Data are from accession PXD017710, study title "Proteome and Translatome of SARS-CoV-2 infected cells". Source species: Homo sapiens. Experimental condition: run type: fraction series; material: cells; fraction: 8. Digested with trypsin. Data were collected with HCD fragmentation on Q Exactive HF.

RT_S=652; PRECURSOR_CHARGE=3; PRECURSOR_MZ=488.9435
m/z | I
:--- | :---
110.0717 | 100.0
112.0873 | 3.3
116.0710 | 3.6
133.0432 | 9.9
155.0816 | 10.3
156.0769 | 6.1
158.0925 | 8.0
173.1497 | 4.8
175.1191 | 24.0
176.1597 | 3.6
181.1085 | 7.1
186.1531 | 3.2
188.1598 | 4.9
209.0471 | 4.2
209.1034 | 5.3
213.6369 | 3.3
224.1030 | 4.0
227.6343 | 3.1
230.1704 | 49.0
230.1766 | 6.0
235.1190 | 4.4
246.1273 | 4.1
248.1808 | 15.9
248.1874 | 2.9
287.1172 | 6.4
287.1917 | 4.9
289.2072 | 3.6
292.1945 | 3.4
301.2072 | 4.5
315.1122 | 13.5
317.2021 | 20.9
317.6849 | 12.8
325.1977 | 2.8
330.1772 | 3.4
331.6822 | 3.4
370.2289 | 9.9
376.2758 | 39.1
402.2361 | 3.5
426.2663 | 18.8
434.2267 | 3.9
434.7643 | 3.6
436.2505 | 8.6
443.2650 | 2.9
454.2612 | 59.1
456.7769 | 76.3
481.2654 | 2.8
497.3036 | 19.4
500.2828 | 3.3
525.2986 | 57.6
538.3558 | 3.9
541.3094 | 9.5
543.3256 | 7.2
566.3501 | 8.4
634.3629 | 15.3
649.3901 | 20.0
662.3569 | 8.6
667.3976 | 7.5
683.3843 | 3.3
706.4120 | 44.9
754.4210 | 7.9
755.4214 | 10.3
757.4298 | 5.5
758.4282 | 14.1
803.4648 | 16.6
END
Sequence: (+229.16)-SHAHPGC(+57.02)LK(+229.16) (high)
Formula: C58[13C]8H107N17[15N]2O16S; Error: +0.9 ppm; Matched intensity: 63%; Cleavages seen: 7 of 8; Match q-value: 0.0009; Protein match: PHD finger protein 3 (PHF3, Q92576); Location: 600-608; Precursor neutral mass: 1463.809 Da; Order not fixed by the main ion series: C7-L8
Matched peaks: 110.0717 imm(H); 454.2612 b2; 525.2986 b3; 230.1704 intact tag; 706.4120 y4; 376.2758 y1; 317.2021 b1; 649.3901 y3; 497.3036 a3; 426.2663 a2; 803.4648 y5; 634.3629 a4; 315.1122 int(PGC(+57.02)); 155.0816 int(PG); 133.0432 imm(C(cam)); 662.3569 b4; 436.2505 b2-H2O; 181.1085 int(HA-CO); 209.1034 int(HA); 235.1190 int(HP); 289.2072 a1; 402.2361 y5++; 331.6822 b4++; 227.6343 b2++; 325.1977 y3++